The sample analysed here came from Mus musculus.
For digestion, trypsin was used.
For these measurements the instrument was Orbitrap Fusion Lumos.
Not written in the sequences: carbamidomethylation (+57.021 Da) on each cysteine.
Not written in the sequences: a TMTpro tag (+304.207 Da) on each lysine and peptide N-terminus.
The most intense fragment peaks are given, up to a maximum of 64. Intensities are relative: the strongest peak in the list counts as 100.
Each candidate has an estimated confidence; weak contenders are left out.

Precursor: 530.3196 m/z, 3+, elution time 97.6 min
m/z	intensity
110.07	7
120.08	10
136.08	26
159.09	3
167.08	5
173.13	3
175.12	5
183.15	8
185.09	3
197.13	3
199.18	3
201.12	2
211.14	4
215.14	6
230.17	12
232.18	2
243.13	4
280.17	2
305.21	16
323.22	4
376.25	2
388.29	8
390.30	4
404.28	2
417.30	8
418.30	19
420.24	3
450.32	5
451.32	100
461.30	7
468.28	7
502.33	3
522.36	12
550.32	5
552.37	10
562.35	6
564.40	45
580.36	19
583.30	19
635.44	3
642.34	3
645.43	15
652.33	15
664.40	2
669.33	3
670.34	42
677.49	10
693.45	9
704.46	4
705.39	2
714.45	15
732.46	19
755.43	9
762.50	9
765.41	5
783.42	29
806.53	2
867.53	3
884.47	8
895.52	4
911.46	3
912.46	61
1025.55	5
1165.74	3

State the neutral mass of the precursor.
1587.937 Da, calculated as (m/z − 1.00728) × 3.

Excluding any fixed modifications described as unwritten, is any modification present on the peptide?
Modifications to report: none.

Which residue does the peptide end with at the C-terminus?
Lysine, written K.

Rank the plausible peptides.
- YDSLEILK (prob. 99%)

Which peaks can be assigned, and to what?
y1 +K (451.32), y2 +L (564.40), y3 +I (677.49), y4 +E (806.53), b1 +Y (468.28), b2 +D (583.30), b3 +S (670.34), b4 +L (783.42), b5 +E (912.46), b6 +I (1025.55), b3-H2O (652.33), b4-H2O (765.41), a3 (642.34), a4 (755.43), a5 (884.47), internal SL-CO (173.13), internal SL (201.12), internal LE-CO (215.14), internal LE (243.13), imm Y (136.08), whole tag (305.21)

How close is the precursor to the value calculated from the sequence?
Theoretical m/z 530.3196; mass error 0.0 ppm.